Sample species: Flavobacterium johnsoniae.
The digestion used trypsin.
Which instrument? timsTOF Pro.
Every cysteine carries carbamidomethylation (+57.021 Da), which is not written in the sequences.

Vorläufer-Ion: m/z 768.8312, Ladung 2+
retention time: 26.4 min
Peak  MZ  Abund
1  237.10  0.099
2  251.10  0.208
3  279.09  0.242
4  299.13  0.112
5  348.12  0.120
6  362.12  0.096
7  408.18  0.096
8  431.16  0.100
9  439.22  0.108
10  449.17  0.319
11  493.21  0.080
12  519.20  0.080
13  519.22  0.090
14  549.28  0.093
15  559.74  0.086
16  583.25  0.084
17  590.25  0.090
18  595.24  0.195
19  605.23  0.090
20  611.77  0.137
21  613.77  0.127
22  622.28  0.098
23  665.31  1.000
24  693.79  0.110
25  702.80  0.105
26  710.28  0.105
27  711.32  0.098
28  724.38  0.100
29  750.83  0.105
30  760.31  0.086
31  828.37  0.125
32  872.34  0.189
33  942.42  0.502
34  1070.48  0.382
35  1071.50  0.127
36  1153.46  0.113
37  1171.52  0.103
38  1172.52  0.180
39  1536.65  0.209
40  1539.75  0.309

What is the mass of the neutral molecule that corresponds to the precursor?
Take the m/z, subtract 1.00728, multiply what remains by 2, and you get 1535.648 Da.

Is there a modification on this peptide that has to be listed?
No, none to report.

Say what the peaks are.
439.22 (y3) | 665.31 (y5) | 828.37 (y6) | 942.42 (y7) | 1070.48 (y8) | 1171.52 (y9) | 711.32 (y11++) | 279.09 (b2) | 595.24 (b5) | 872.34 (b7) | 702.80 (y11-NH3++) | 348.12 (b3-H2O) | 449.17 (b4-H2O) | 251.10 (a2) | 760.31 (precursor-NH3++) | 1536.65 (precursor)

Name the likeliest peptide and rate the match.
DYSTQNYPEYEK
Confidence: 0.99
Runners-up: none

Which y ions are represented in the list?
y3, y5, y6, y7, y8, y9 and y11.

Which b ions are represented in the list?
b2, b5 and b7.